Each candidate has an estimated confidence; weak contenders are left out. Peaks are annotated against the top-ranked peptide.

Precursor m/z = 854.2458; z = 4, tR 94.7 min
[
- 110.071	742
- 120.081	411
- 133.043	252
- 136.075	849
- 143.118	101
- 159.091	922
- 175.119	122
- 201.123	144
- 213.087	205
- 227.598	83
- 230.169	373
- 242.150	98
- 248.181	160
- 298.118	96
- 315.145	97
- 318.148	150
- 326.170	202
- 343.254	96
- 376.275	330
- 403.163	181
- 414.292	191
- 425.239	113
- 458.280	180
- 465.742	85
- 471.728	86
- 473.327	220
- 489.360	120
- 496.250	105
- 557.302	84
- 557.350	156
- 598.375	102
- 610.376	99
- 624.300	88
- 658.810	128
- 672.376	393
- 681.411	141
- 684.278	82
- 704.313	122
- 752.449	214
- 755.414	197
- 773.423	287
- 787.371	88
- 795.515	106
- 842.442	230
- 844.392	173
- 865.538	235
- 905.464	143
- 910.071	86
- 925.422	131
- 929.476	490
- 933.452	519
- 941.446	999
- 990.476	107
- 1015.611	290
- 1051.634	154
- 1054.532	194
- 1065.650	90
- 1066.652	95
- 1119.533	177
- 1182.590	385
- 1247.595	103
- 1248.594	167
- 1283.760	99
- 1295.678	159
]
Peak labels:
376.275: y1 +K(+229.16)
489.360: y2 +L
795.515: y10++
1015.611: y14++
414.292: b2 +(+229.16)-AL
598.375: b4 +PS
929.476: b7 +SED
230.169: intact tag
Best hit: (+229.16)-ALPSSEDLASLAPDLDK(+229.16)ITESLSLLK(+229.16) (confidence 90%)
Molecular formula: C144[13C]12H264N31[15N]3O49; Monoisotopic mass: 3412.9525 Da; Precursor neutral mass: 3412.954 Da; Order not shown by the fragments: A1-L2, P3-S4, S5-D7, L8-A12, P13-D16, K17-L24

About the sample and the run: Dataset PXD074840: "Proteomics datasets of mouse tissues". Sample source (organism): Mus musculus. Conditions of this sample: strain: C57BL/6N; sex: male and female mixed in TMT set. Protease: trypsin. Spectra from Orbitrap Exploris 240, fragmentation method HCD.